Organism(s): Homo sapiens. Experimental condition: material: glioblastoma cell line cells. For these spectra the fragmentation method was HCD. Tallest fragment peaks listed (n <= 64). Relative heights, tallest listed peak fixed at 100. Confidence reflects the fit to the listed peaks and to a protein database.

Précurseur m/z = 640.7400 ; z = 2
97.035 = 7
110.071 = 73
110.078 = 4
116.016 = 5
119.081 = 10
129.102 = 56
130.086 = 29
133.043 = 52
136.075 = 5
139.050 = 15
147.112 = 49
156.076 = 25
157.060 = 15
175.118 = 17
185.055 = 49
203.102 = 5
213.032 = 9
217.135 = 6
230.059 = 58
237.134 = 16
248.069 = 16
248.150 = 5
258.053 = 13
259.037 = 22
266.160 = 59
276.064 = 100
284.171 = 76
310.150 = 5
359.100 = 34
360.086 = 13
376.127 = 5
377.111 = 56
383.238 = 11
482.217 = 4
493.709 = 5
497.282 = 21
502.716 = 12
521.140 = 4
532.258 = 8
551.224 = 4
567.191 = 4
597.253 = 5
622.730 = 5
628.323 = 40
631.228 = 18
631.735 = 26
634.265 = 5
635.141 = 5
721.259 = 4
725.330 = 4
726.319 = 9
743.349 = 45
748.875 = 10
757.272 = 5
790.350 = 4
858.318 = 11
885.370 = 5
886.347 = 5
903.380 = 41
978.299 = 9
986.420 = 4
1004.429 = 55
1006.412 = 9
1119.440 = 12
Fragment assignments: y1 +K = 147.112; y2 +H = 284.171; y3 +V = 383.238; y4 +N = 497.282; y5 +M = 628.323; y6 +D = 743.349; y7 +C[+57.0215] = 903.380; y8 +T = 1004.429; y8 2+ = 502.716; b2 +C[+57.0215]D = 276.064; b3 +T = 377.111; b9 2+ = 567.191; y1-H2O = 129.102; y1-NH3 = 130.086; y2-H2O = 266.160; y6-H2O = 725.330; y6-NH3 = 726.319; y7-H2O = 885.370; y7-NH3 = 886.347; y8-H2O = 986.420; y8-H2O 2+ = 493.709; y9-H2O 2+ = 551.224; b2-H2O = 258.053; b3-H2O = 359.100; b8-H2O = 978.299; a1 = 133.043; a2 = 248.069; p-NH3 2+ = 631.735; VH internal = 237.134; MNVH internal = 482.217; H immonium = 110.071
Match: C[+57.0215]DTC[+57.0215]DMNVHK via the M+1 peak - probable, 90%
Modified residues: carbamidomethylation on C1 and carbamidomethylation on C4; Chemical formula: C48H78N16O19S3; Theoretical neutral mass: 1278.4791 Da; Backbone bonds with an ion: 8 of 9; Protein match: Protein kinase C alpha type (PRKCA, P17252); Protein positions: 132-141; Observed mass: 1279.465 Da (M+1 peak); Order not shown by the fragments: C1-D2